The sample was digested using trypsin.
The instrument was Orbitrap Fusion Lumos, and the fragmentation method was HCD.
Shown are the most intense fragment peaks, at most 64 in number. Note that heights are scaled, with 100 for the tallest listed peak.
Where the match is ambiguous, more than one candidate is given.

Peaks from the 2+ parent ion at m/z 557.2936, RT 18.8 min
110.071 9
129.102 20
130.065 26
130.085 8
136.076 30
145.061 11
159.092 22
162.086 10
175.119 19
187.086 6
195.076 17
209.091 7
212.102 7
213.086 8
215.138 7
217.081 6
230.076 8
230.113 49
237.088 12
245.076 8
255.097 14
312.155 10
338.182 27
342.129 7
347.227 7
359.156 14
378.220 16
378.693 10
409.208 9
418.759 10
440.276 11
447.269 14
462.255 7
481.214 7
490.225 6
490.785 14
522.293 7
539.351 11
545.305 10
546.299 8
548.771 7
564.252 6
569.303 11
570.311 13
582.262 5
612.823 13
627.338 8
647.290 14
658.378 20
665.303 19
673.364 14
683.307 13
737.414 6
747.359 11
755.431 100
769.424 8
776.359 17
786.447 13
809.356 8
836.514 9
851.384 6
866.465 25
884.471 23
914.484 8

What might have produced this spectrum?
TQEPPVDLSK 0.99

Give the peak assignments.
- y3+, 347.227
- y4+, 462.255
- y6+, 658.378
- y7+, 755.431
- y7++, 378.220
- y8+, 884.471
- b2+, 230.113
- b3+, 359.156
- y1-H2O+, 129.102
- y1-NH3+, 130.085
- y7-H2O+, 737.414
- y8-H2O+, 866.465
- b2-H2O+, 212.102
- b2-NH3+, 213.086
- b3-NH3+, 342.129
- int. PVD, 312.155
- int. PPVD, 409.208
- int. PPVDL, 522.293

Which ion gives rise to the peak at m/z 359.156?
The m/z 359.156 peak is b3+, meaning the first 3 residues (TQE), charge 1+.

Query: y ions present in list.
y3, y4, y6, y7 and y8.